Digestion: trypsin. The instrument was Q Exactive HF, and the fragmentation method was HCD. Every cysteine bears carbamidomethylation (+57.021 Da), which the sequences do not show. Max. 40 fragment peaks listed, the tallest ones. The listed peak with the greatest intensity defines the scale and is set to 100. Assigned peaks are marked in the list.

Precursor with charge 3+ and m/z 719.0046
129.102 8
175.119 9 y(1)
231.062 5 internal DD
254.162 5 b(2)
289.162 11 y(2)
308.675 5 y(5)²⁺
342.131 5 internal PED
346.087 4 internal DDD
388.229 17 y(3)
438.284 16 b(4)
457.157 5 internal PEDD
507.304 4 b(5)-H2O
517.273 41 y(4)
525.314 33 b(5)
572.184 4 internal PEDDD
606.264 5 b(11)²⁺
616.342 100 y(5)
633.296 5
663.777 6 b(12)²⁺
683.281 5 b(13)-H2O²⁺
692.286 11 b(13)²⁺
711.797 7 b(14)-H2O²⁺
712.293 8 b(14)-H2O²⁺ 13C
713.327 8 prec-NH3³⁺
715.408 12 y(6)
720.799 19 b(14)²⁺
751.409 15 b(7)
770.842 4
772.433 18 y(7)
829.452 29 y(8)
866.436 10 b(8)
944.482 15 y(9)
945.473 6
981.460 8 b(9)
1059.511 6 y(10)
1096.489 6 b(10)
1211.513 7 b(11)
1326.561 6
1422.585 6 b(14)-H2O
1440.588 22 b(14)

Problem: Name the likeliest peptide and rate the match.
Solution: RPALSPEDDDDDGGVVEVNR
P(correct): 0.99

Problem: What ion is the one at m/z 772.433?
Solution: The peak at m/z 772.433 belongs to y(7), i.e. the last 7 residues (GVVEVNR), charge 1+.

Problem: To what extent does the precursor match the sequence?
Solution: Since the calculated m/z is 719.0014, the error works out to +4.4 ppm.

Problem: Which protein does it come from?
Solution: LYRIC protein (SMAX5B_005007, A0A2U9AZU3), residues 78 to 97 (shared; other genes: 2).

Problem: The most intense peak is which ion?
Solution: The peak at m/z 616.342 is assigned to y(5), which represents the last 5 residues (VEVNR), charge 1+.